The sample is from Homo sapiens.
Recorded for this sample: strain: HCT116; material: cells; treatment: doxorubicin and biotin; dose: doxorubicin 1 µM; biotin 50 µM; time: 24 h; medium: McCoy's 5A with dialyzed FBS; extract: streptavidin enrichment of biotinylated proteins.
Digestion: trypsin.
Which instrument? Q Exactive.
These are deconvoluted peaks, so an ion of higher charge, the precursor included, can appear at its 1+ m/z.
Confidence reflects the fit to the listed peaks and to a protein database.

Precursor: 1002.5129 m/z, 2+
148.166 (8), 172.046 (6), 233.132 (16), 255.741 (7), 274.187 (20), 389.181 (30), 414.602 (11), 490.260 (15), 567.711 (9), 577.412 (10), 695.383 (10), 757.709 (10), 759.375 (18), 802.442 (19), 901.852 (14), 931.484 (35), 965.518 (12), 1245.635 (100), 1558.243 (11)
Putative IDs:
#1 SWLSSSQGVVLTAYHPSGK (0.60)
Peak labels:
- 759.375: y7
- 1245.635: b12